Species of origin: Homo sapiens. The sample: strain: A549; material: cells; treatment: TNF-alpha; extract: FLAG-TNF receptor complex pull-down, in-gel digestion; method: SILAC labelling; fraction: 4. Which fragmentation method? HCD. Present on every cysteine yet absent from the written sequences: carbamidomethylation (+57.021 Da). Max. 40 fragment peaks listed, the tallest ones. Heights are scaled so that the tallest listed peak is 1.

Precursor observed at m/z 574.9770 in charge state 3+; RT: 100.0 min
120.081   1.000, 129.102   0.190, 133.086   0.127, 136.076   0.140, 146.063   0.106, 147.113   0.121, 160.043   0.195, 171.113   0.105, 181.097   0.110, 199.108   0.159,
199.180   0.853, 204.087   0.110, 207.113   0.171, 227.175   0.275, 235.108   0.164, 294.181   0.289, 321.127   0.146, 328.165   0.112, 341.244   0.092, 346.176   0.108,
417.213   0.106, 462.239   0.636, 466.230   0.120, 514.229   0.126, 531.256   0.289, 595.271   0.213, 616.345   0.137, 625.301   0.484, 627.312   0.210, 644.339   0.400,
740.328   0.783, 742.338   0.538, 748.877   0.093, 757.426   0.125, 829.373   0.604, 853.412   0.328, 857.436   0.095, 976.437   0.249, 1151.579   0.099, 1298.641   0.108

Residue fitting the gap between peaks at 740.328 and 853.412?
For a gap of 113.084, the match is leucine or isoleucine (L/I), with residue mass 113.084.

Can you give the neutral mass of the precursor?
Result 1721.909 Da; calc: (m/z − 1.00728) × 3.

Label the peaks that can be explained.
147.113 is y1; 462.239 is y4; 625.301 is y5; 740.328 is y6; 853.412 is y7; 1151.579 is y10; 1298.641 is y11; 748.877 is y13^2; 227.175 is b2; 757.426 is b7; 129.102 is y1-H2O; 199.180 is a2; 171.113 is PT-CO internal; 181.097 is PT-H2O internal; 199.108 is PT internal; 328.165 is PTF-H2O internal; 346.176 is PTF internal; 417.213 is PTFA internal; 531.256 is PTFAN internal; 644.339 is PTFANL internal; 120.081 is Imm-F; 136.076 is Imm-Y

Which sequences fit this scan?
IIPTFANLIDYPSMK
Posterior probability: 0.99

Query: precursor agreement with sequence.
The m/z calculates to 574.9760, so the error is +1.7 ppm.

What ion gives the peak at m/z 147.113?
m/z 147.113 = y1; the last residue (K), charge 1+.